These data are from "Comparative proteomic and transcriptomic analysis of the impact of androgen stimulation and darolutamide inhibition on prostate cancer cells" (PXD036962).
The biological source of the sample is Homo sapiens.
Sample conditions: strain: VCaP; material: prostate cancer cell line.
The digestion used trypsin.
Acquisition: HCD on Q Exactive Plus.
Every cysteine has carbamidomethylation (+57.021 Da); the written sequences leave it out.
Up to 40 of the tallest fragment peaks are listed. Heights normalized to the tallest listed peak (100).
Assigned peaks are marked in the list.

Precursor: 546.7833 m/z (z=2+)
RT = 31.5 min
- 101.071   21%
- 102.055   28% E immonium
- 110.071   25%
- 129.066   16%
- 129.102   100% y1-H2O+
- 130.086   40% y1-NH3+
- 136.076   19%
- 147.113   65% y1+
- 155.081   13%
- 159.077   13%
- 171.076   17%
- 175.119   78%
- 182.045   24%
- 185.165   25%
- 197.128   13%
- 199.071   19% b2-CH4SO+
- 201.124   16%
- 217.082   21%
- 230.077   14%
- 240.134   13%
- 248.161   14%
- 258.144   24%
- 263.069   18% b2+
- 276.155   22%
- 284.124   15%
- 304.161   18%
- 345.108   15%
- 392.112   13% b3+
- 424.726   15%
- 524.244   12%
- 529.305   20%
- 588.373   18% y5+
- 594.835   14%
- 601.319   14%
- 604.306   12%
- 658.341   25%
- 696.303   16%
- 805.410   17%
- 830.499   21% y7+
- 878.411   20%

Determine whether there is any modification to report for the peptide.
Yes, it carries oxidation on M2.

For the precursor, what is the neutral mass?
Subtract 1.00728 from the m/z and multiply the result by 2: 1091.552 Da.

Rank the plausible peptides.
{"DM(ox)EIAELKK": "very high"}

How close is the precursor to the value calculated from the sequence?
The calculated m/z is 546.7839, so the error is -1.1 ppm.